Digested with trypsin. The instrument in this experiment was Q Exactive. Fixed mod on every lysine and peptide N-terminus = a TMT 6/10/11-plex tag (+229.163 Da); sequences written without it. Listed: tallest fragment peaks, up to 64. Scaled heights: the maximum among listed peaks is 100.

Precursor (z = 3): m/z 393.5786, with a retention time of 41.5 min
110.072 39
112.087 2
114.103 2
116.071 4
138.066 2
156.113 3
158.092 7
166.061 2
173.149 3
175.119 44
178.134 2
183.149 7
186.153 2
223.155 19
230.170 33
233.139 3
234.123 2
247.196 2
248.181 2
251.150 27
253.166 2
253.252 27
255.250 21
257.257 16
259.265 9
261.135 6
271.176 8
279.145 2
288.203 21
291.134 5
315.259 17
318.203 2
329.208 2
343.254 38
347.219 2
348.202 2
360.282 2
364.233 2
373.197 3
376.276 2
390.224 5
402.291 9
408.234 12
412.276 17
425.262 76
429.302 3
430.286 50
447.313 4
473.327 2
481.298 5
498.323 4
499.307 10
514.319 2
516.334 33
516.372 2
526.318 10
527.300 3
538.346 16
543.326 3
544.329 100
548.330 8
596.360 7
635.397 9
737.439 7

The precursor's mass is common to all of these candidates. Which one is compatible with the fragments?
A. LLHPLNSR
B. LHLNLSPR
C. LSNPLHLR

C; LSNPLHLR. A count of matched b and y ions gives 2 for A, 2 for B and 9 for C.

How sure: very high, 99%
Peaks accounted for:
y1 +R: 175.119
y2 +L: 288.203
y3 +H: 425.262
y4 +L: 538.346
y5 +P: 635.397
y5(2+): 318.203
b1 +L: 343.254
b2 +S: 430.286
b3 +N: 544.329
y1-NH3: 158.092
y2-NH3: 271.176
y3-NH3: 408.234
b2-H2O: 412.276
b3-H2O: 526.318
b3-NH3: 527.300
b5-NH3: 737.439
a1: 315.259
a2: 402.291
a3: 516.334
int. LH-CO: 223.155
int. LH: 251.150
int. PLH: 348.202
int. LHL: 364.233
imm H: 110.072
imm R-NH3: 112.087
intact tag: 230.170